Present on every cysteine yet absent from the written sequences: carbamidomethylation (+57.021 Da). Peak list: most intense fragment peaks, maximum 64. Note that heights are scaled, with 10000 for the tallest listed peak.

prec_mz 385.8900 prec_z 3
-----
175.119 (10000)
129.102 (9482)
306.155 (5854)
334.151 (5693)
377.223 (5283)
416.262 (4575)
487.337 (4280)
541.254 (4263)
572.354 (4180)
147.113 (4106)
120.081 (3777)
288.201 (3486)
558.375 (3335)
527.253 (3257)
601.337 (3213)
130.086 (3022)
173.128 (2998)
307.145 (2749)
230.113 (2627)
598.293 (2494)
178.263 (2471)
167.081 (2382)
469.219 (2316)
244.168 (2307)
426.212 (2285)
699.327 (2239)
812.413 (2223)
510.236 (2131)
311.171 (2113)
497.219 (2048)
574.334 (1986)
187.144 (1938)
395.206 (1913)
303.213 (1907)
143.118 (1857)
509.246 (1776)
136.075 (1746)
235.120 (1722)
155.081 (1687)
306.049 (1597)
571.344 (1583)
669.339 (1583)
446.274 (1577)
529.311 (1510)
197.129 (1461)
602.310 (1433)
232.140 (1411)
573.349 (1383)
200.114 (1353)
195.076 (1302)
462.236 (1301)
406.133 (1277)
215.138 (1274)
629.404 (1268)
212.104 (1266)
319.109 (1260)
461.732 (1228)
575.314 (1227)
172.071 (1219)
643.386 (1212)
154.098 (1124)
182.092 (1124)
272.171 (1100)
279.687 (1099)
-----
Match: [+43.0058]-RPETAAALKR
Certainty: 65%
Neutral mass: 1154.648 Da
Fragment matches: 175.12: y1, 200.11: b1, 244.17: y4^2, 279.69: y5^2, 303.21: y2, 426.21: b3, 487.34: y4, 509.25: b4-H2O, 510.24: b4-NH3, 527.25: b4, 558.38: y5, 598.29: b5, 629.40: y6, 669.34: b6

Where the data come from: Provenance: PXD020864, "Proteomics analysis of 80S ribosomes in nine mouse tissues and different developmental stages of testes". Taxon: Mus musculus. Recorded for this sample: material: liver; time: adult; extract: 80S ribosome (monosome) proteins. Cleaved with trypsin. Peptides were fragmented with HCD and the spectra were recorded on Orbitrap Fusion Lumos.